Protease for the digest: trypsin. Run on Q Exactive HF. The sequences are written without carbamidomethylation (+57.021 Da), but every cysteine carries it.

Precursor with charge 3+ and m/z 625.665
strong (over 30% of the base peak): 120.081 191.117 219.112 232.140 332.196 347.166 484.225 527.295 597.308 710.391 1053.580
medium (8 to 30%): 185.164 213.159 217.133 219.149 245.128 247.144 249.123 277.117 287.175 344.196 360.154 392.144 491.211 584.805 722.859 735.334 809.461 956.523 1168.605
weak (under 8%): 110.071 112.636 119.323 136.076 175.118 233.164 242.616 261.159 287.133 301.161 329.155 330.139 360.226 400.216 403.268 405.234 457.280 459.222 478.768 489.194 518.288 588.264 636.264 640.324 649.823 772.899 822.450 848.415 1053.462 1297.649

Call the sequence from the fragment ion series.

The precursor at m/z 625.665 with charge 3+ has a neutral mass of 1873.973 Da.

From the C-terminus, the y series, with water plus one proton (19.018) as its origin:
y1 175.118: +156.100 = R
y2 232.140: +57.022 = G
y3 347.166: +115.026 = perhaps D
y4 484.225: +137.059 = H
y5 597.308: +113.083 = L/I
y6 710.391: +113.083 = L/I
y7 809.461: +99.070 = V
y8 956.523: +147.062 = F
y9 1053.580: +97.057 = P
y10 1168.605: +115.025 = D
y11 1297.649: +129.044 = E
From the final y ion to the full peptide (MH+): 577.33 = an unassigned stretch

We read the b series from the N-terminus, starting from a proton (1.007):
b2 219.112: +218.105 = possibly A + F
b3 332.196: +113.084 = L/I

b 332.196 plus y 1297.649 differs from the neutral mass plus two protons by 246.14 = possibly F + V

What the steps support is [gap 218.105]L[gap 246.14]EDPFVLLH[gap 115.026]GR; they leave the rest open. I and L are not distinguished.

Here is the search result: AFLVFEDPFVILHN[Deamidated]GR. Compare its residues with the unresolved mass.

218.105: AF, 218.106 by calculation
246.14: VF, 246.137 by calculation
115.026: N[Deamidated], 115.027 by calculation
Peptide mass: 1873.973 Da (calculated).

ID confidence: confident
Explained peaks: 219.112 = b_2, 191.117 = a_2, 120.081 = imm F, 232.140 = y_2, 1053.580 = y_9, 527.295 = y_9 2+, 710.391 = y_6, 332.196 = b_3, 597.308 = y_5, 347.166 = y_3, 484.225 = y_4, 185.164 = int. LV-CO, 392.144 = int. FED, 219.149 = int. VF-CO, 809.461 = y_7, 344.196 = int. PFV, 245.128 = int. PF, 247.144 = int. VF, 956.523 = y_8, 249.123 = int. FE-CO, 722.859 = y_12 2+, 213.159 = int. LV, 1168.605 = y_10, 217.133 = int. PF-CO, 277.117 = int. FE, 360.154 = int. DPF, 491.211 = int. VFED, 584.805 = y_10 2+, 1297.649 = y_11, 405.234 = y_7 2+, 261.159 = int. FL, 242.616 = y_4 2+, 457.280 = int. PFVI, 478.768 = y_8 2+, 233.164 = int. FL-CO, 459.222 = int. DPFV, 360.226 = int. FLV, 329.155 = y_3-H2O, 640.324 = y_11-H2O 2+, 330.139 = y_3-NH3, 175.118 = y_1, 489.194 = int. FEDP, 110.071 = imm H